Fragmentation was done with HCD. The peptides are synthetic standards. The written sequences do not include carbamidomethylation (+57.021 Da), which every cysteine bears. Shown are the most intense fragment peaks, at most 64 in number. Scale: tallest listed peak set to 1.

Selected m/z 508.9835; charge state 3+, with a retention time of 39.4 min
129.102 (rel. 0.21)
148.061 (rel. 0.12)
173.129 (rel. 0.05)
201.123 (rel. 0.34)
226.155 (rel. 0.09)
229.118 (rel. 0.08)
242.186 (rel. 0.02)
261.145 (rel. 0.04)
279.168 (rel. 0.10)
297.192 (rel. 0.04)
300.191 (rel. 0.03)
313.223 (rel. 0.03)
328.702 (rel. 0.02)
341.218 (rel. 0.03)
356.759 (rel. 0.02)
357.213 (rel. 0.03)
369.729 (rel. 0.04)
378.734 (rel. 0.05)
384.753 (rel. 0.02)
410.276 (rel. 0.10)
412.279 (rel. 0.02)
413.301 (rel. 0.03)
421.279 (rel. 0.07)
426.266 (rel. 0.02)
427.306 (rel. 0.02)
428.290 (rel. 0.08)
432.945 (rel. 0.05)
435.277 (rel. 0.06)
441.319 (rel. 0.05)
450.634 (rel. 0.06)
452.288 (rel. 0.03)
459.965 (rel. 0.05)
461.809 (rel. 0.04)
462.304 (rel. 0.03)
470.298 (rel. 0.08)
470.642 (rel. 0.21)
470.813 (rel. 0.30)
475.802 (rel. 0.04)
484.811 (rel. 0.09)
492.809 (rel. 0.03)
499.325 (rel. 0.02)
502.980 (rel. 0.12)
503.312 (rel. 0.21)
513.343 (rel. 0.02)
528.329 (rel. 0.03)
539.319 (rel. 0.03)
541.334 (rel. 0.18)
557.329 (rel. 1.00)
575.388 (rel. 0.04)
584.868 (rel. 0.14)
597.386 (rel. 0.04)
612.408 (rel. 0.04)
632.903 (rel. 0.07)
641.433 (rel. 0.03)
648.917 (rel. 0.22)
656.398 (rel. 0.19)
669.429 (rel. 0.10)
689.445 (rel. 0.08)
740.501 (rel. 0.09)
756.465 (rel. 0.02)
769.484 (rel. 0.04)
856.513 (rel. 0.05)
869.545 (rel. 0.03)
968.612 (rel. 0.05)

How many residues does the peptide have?
It has 14 residues.

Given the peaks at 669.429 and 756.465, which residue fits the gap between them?
The gap amounts to 87.036; the matching residue is serine (S) at residue mass 87.032.

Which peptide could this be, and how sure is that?
* DLKLAKSLVPKALE, probability 99%

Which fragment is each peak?
557.329 is y5, 201.123 is a2, 648.917 is y12(2+), 503.312 is p-NH3(3+), 470.642 is y13(3+), 656.398 is y6, 541.334 is b5, 584.868 is y11(2+), 148.061 is y1, 502.980 is p-H2O(3+), 669.429 is b6, 410.276 is internal PKAL, 279.168 is y5(2+), 484.811 is b9(2+), 226.155 is internal PK, 428.290 is internal KSLV, 689.445 is b13(2+), 470.298 is b4, 229.118 is b2, 632.903 is b12(2+), 435.277 is b8(2+), 432.945 is y12(3+), 856.513 is y8, 378.734 is b7(2+), 441.319 is internal KLAK, 968.612 is b9, 769.484 is y7, 297.192 is internal PKA, 369.729 is b7-H2O(2+), 597.386 is b11(2+), 475.802 is b9-H2O(2+), 261.145 is y2, 641.433 is a6, 528.329 is y10(2+), 492.809 is y9(2+), 452.288 is b4-H2O, 357.213 is b3, 539.319 is y5-H2O, 869.545 is b8, 313.223 is internal KLA, 300.191 is internal SLV, 756.465 is b7, 513.343 is a5, 328.702 is y6(2+), 242.186 is internal LK